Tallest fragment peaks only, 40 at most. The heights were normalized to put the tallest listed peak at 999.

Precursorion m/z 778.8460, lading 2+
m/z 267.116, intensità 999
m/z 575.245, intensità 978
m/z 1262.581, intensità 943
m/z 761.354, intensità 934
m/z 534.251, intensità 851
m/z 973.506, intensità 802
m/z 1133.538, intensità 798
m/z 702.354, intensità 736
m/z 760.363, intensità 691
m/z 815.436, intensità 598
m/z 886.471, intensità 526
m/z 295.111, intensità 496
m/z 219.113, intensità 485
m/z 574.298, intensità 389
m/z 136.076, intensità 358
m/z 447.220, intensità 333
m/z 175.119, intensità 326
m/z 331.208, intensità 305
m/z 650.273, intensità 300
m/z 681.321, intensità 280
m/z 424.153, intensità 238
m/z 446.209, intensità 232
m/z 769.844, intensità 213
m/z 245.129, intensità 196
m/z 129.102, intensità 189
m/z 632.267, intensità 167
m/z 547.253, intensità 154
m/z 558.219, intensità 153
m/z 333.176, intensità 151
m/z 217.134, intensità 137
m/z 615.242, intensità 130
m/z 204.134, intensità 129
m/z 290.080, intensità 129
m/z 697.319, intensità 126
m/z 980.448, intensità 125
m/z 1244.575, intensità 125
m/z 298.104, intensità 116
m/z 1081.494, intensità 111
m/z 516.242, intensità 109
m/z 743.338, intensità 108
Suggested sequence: YMEC(cam)SALQQDGVR
P(correct): 99%
Mods: carbamidomethylation on C4; Chemical formula: C63H101N19O23S2; Calculated mass: 1555.6759 Da; Precursor error: +1.0 ppm; Explained intensity: 53%; Bond coverage: 10 of 12; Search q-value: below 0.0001; Residues whose order the peaks leave open: Q9-D10, G11-V12
Peaks accounted for: {"a2": 267.116, "y11": 1262.581, "y9": 973.506, "y10": 1133.538, "y6": 702.354, "y7": 815.436, "y8": 886.471, "b2": 295.111, "y5": 574.298, "imm. Y": 136.076, "y1": 175.119, "y3": 331.208, "b3": 424.153, "precursor-H2O^2": 769.844, "internal EC(cam)": 290.080, "y12^2": 697.319, "y11-H2O": 1244.575}

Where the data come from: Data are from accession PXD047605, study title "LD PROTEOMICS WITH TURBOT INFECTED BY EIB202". This one is from Scophthalmus maximus. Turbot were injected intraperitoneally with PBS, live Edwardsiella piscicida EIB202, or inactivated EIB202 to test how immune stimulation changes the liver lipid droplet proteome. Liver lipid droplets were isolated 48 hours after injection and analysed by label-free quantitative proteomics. Recorded for this sample: material: liver lipid droplets; time: 48 hours post-injection; treatment: PBS injection (control). Protease: trypsin. Note that the data were acquired on Q Exactive HF with HCD fragmentation.